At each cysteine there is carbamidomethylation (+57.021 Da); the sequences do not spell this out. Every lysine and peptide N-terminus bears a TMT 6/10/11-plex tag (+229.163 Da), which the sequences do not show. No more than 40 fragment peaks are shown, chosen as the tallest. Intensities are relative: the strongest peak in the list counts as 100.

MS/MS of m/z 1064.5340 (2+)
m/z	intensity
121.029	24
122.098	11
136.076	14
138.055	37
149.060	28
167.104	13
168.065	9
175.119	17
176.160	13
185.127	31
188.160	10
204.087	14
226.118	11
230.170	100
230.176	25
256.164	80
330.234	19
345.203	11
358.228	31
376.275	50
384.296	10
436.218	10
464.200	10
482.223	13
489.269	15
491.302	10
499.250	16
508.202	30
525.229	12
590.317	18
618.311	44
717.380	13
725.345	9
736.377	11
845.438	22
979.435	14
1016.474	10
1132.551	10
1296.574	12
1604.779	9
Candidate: QMEVQLEEEYEDK [0.99]
Mass error: +4.1 ppm | Explained intensity: 40% | Cleavages seen: 7 of 12 | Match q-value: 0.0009 | Protein: Unconventional myosin-XVIIIa (MYO18A, Q92614) | Location: 1610-1622 | Observed mass: 2127.053 Da | Stretches of unproven order: L6-E11
Peak labels:
121.029	24	?
122.098	11	?
136.076	14	immonium Y
138.055	37	?
149.060	28	?
167.104	13	?
168.065	9	?
175.119	17	?
176.160	13	?
185.127	31	?
188.160	10	?
204.087	14	?
226.118	11	?
230.170	100	cleaved tag
230.176	25	?
256.164	80	?
330.234	19	a1
345.203	11	?
358.228	31	b1
376.275	50	y1
384.296	10	?
436.218	10	?
464.200	10	?
482.223	13	?
489.269	15	b2
491.302	10	y2
499.250	16	?
508.202	30	?
525.229	12	?
590.317	18	a3
618.311	44	b3
717.380	13	b4
725.345	9	?
736.377	11	?
845.438	22	b5
979.435	14	?
1016.474	10	?
1132.551	10	?
1296.574	12	?
1604.779	9	?

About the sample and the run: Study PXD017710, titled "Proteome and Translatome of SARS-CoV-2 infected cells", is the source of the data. The sample derives from Homo sapiens. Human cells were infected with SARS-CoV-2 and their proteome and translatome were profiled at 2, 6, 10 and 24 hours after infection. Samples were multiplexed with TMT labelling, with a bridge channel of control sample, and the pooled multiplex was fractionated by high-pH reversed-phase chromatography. For digestion, trypsin was used. For these measurements the instrument was Q Exactive HF and fragmentation was done by HCD.